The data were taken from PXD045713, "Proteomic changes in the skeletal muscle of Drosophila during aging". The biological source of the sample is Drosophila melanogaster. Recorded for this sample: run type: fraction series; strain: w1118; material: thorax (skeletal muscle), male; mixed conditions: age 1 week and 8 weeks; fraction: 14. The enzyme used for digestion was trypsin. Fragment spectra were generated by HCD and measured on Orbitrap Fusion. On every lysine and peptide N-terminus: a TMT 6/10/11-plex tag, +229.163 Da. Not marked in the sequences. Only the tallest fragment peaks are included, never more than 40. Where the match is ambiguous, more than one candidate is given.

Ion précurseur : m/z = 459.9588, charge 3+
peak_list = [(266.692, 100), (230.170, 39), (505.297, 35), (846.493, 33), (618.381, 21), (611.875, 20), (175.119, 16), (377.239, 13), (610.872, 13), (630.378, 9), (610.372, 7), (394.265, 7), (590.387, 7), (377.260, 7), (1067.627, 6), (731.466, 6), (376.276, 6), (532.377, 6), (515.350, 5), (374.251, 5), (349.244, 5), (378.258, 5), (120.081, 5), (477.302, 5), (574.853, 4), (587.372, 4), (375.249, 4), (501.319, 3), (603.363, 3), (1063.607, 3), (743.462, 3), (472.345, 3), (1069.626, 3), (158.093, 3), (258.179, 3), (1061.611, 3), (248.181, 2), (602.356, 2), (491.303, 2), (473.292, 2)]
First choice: FQEVLKR - 85%
Modified residues: only the fixed ones; Molecular formula: C58[13C]8H110N14[15N]2O15; Precursor error: +0.0 ppm; Matched intensity: 63%; Cleavages seen: 4 of 6; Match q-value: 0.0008; From protein: Protein MON2 homolog (mon2, Q9VLT1); Location: 1572-1578; Species: Drosophila melanogaster
Annotation: y1 at 175.12 | y2 at 532.38 | y2(2+) at 266.69 | y6(2+) at 501.32 | b1 at 377.24 | b2 at 505.30 | b5 at 846.49 | y1-NH3 at 158.09 | y2-NH3 at 515.35 | y2-NH3(2+) at 258.18 | a1 at 349.24 | a2 at 477.30 | immonium F at 120.08 | intact tag at 230.17